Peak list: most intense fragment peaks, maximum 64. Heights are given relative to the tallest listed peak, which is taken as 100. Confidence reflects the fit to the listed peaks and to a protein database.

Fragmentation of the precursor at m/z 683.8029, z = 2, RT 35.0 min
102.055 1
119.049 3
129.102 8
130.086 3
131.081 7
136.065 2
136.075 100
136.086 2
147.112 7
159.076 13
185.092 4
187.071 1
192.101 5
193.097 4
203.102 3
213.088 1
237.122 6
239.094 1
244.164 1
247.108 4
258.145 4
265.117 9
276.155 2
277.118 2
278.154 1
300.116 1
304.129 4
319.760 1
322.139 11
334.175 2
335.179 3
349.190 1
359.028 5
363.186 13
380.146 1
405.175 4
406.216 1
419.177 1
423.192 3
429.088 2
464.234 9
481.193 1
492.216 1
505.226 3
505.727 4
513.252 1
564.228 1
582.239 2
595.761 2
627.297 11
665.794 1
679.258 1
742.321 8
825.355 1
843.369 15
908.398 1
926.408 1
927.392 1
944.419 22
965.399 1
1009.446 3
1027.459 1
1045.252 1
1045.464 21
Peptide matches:
#1 TGYTTTDYTSEK 99%
Monoisotopic mass: 1365.5936 Da
Error: -1.7 ppm
Bonds covered: 10 of 11
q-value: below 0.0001
From protein: Glutathione synthetase GSH2 (GSH2, Q08220)
Taxon: Saccharomyces cerevisiae
Measured neutral mass: 1365.591 Da
Fragment matches: {"102.055": "immonium E", "129.102": "y1-H2O", "130.086": "y1-NH3", "131.081": "a2", "136.075": "immonium Y", "147.112": "y1", "159.076": "b2", "185.092": "int TT-H2O", "203.102": "int TT", "237.122": "int YT-CO", "247.108": "int YT-H2O", "258.145": "y2-H2O", "265.117": "int YT", "276.155": "y2", "304.129": "b3-H2O", "322.139": "b3", "363.186": "y3", "380.146": "int TDY", "405.175": "b4-H2O", "419.177": "int TTTD", "464.234": "y4", "481.193": "int TTDY", "595.761": "y10-H2O^2", "627.297": "y5", "742.321": "y6", "825.355": "y7-H2O", "843.369": "y7", "926.408": "y8-H2O", "927.392": "y8-NH3", "944.419": "y8", "1027.459": "y9-H2O", "1045.464": "y9"}

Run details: Sample origin: Saccharomyces cerevisiae. Experimental condition: strain: S288c (ATCC 204508); material: tryptic digest of whole cells with spiked-in protein digests; spike-in mixture: sample 1. Protease for the digest: trypsin. Tandem mass spectra were obtained on Q Exactive by means of HCD fragmentation.